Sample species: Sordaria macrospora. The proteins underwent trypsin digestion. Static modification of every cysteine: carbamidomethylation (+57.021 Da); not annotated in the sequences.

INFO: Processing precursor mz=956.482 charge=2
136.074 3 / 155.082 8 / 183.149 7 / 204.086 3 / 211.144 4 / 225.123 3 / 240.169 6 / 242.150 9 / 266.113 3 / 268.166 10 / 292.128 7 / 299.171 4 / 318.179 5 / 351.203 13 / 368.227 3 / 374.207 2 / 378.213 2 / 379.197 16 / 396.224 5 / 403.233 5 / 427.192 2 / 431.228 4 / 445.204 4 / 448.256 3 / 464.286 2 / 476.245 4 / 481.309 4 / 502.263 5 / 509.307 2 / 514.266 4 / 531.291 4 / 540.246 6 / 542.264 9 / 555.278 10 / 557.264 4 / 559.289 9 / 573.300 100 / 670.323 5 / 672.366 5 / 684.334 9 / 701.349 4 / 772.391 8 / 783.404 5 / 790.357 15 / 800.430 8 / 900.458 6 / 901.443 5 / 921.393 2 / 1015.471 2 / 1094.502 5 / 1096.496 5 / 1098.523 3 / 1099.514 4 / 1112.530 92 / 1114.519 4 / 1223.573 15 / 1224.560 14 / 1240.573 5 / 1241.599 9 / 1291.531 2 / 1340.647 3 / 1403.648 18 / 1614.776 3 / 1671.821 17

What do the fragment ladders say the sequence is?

The neutral mass is 1910.949 Da for the 2+ precursor at m/z 956.482.

From the C-terminus, the y series, with water plus one proton (19.018) as its origin:
y ion 318.179: +299.161 = perhaps L/I + W (order unknown)
y ion 476.245: +158.066 = perhaps A + S, or G + T (order unknown)
y ion 573.300: +97.055 = P
y ion 701.349: +128.049 = Q
y ion 772.391: +71.042 = A
y ion 900.458: +128.067 = Q
y ion 1015.471: +115.013 = D
y ion 1112.530: +97.059 = P
y ion 1240.573: +128.043 = Q
y ion 1403.648: +163.075 = Y
Gap between the last y ion and the whole peptide (MH+): 508.31 = an unassigned stretch

b series, reading in from the N-terminus, initial value a proton (1.007):
b2 242.150: +241.143 = perhaps L/I + Q (order unknown)
b3 299.171: +57.021 = G
b4 396.224: +97.053 = P
b5 509.307: +113.083 = L/I
b6 672.366: +163.059 = Y
b7 800.430: +128.064 = Q

Partial sequence: (241.143 Da)GPLYQPDQAQP(158.066 Da)(299.161 Da). L stands for leucine or isoleucine, which have the same mass.

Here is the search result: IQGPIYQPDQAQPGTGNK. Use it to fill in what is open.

IQ accounts for the 241.143 gap (calc. 241.143).
GT accounts for the 158.066 gap (calc. 158.069).
GNK accounts for the 299.161 gap (calc. 299.159).
The whole peptide comes to 1910.949 Da, against 1910.949 measured.

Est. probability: 99%
Ion assignments: {"318.179": "y3", "476.245": "y5", "573.300": "y6", "701.349": "y7", "772.391": "y8", "900.458": "y9", "1015.471": "y10", "1112.530": "y11", "1240.573": "y12", "1403.648": "y13", "242.150": "b2", "299.171": "b3", "396.224": "b4", "509.307": "b5", "672.366": "b6", "800.430": "b7", "555.278": "y6-18", "684.334": "y7-17", "1094.502": "y11-18", "1223.573": "y12-17", "225.123": "b2-17", "378.213": "b4-18", "379.197": "b4-17", "783.404": "b7-17", "368.227": "a4", "481.309": "a5", "155.082": "internal GP", "183.149": "internal PI-28", "211.144": "internal PI", "268.166": "internal GPI", "292.128": "internal YQ", "374.207": "internal PIY", "427.192": "internal PGTGN", "431.228": "internal GPIY", "502.263": "internal PIYQ", "136.074": "Imm-Y"}